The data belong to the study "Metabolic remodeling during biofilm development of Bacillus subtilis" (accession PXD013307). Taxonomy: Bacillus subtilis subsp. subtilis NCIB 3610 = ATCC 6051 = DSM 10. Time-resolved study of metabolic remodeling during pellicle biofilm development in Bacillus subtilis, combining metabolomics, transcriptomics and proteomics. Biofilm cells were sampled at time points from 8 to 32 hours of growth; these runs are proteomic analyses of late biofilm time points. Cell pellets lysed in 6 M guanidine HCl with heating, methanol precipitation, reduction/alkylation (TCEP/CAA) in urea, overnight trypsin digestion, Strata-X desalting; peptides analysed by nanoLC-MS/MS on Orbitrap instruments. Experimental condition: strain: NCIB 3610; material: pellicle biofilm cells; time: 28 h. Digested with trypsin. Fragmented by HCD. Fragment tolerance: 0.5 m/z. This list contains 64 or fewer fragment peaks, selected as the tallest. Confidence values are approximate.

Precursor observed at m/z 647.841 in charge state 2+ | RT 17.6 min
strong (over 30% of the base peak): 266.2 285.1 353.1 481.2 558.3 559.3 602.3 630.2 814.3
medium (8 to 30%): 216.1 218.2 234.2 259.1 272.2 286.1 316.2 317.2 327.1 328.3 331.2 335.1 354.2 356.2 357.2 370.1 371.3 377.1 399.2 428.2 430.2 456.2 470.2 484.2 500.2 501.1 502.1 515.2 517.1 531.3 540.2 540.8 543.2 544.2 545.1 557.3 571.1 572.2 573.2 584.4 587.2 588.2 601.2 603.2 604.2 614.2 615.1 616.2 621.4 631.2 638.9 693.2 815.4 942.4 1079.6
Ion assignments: b2 at 216.1, y2 at 234.2, b3-H2O at 335.1, b3 at 353.1, b3 13C at 354.2, b4 at 481.2, y6 at 602.3, y6 13C at 603.2, precursor-H2O^2 at 638.9, b6 at 693.2, y8 at 814.3, y8 13C at 815.4, y9 at 942.4, y10 at 1079.6
Ranked matches:
  SQHKPDPASLSK - very strong, 99%
PTMs: none; Bond coverage: 5 of 11; Protein: Polyketide synthase PksL (pksL, Q05470); Residues: 4192-4203; Measured neutral mass: 1293.667 Da; Order not fixed by the main ion series: S1-Q2, P5-D6, P7-L10, S11-K12